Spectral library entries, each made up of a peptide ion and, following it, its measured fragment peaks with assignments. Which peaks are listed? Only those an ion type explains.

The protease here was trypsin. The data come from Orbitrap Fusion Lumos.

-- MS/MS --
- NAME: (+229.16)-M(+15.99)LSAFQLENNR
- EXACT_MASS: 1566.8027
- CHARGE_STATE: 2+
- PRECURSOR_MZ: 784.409
# mass/charge | Abund | label
101.071 | 6 | imm(Q)
120.080 | 13 | imm(F)
158.092 | 10 | y1-NH3+
175.118 | 38 | y1+
230.169 | 100 | cleaved tag
272.135 | 16 | y2-NH3+
289.161 | 9 | y2+
377.205 | 12 | b1+
386.177 | 17 | y3-NH3+
403.204 | 39 | y3+
426.290 | 19 | b2-CH4SO+
513.323 | 27 | b3-CH4SO+
532.245 | 8 | y4+
577.320 | 6 | b3+
584.360 | 54 | b4-CH4SO+
645.331 | 15 | y5+
648.357 | 16 | b4+
731.428 | 38 | b5-CH4SO+
773.390 | 17 | y6+
795.427 | 10 | b5+
859.487 | 64 | b6-CH4SO+
920.458 | 22 | y7+
923.482 | 7 | b6+
972.570 | 24 | b7-CH4SO+
991.495 | 43 | y8+
1078.526 | 54 | y9+
1101.613 | 22 | b8-CH4SO+
1191.609 | 59 | y10+
Conf.: 99%

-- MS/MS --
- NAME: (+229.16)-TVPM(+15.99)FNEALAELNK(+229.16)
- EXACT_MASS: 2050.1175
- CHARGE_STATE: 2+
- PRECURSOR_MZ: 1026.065
# mass/charge | Abund | label
303.222 | 26 | a1+
331.217 | 100 | b1+
376.275 | 26 | y1+
402.291 | 46 | a2+
412.274 | 12 | b2-H2O+
430.285 | 74 | b2+
490.319 | 18 | y2+
603.401 | 19 | y3+
610.375 | 9 | b4-CH4SO+
732.444 | 20 | y4+
803.483 | 18 | y5+
916.564 | 15 | y6+
1557.852 | 19 | y12-CH4SO+
Conf.: 99%

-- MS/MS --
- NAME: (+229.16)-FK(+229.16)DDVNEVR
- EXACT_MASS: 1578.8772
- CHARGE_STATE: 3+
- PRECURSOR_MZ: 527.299
# mass/charge | Abund | label
102.055 | 4 | imm(E)
112.087 | 4 | imm(R-NH3)
120.081 | 3 | imm(F)
158.092 | 16 | y1-NH3+
175.119 | 66 | y1+
226.082 | 2 | int. NE-H2O
230.170 | 61 | cleaved tag
244.092 | 6 | int. NE
257.160 | 11 | y2-NH3+
274.187 | 100 | y2+
343.161 | 6 | int. VNE
349.244 | 6 | a1+
367.751 | 3 | b2++
377.238 | 10 | b1+
403.230 | 3 | y3+
473.292 | 2 | int. K(+229.16)D
500.246 | 6 | y4-NH3+
517.273 | 5 | y4+
521.629 | 6 | prec-NH3+++
588.318 | 5 | int. K(+229.16)DD
616.341 | 46 | y5+
706.501 | 5 | a2+
731.368 | 28 | y6+
829.374 | 2 | y7-NH3+
846.396 | 7 | y7+
849.523 | 31 | b3+
964.550 | 87 | b4+
1063.620 | 12 | b5+
1177.661 | 46 | b6+
1203.655 | 7 | y8+
1278.709 | 21 | a7+
1288.682 | 2 | b7-H2O+
1306.705 | 42 | b7+
Conf.: 99%